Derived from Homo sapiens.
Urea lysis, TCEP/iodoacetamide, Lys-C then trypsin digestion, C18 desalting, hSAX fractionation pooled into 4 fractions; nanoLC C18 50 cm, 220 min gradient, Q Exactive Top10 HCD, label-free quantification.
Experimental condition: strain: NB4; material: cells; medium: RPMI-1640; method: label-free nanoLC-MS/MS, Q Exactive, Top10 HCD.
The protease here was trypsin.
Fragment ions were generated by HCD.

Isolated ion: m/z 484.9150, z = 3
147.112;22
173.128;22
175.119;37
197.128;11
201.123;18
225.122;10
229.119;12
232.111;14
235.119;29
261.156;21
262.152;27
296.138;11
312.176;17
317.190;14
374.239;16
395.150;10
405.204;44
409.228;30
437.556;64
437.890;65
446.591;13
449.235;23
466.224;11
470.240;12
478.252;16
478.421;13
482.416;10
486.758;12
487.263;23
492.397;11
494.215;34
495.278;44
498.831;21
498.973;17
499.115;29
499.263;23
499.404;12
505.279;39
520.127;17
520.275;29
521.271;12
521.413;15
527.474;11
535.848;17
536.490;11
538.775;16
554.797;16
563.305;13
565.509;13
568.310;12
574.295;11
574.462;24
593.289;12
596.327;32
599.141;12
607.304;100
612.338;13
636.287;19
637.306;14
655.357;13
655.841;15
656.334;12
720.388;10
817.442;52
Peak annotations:
| m/z | ion |
|---|---|
| 175.119 | y1 +R |
| 312.176 | y2 +H |
| 449.235 | y3 +H |
| 225.122 | y3^2 |
| 520.275 | y4 +A |
| 607.304 | y5 +S |
| 720.388 | y6 +I |
| 817.442 | y7 +P |
| 409.228 | y7^2 |
| 538.775 | y9^2 +C(+57.02)V |
| 405.204 | y10^3 +H |
| 437.556 | y11^3 +P |
| 636.287 | b5 |
| 395.150 | PHC(+57.02) internal |
| 470.240 | C(+57.02)VPI internal |
| 494.215 | PHC(+57.02)V internal |
| 437.890 | y11^3 iso1 |
Proposed peptides: {"(+43.01)-VPHC(+57.02)VPISAHHR": "99%"}
Mods: carbamylation on the N-terminus and carbamidomethylation on C4; Molecular formula: C62H97N23O16S; Mass error: +1.9 ppm; Cleavages seen: 10 of 11; From protein: Developmentally-regulated GTP-binding protein 1 (DRG1, Q9Y295); Protein's organism: Homo sapiens; Precursor neutral mass: 1451.723 Da; Residues whose order the peaks leave open: C4-V5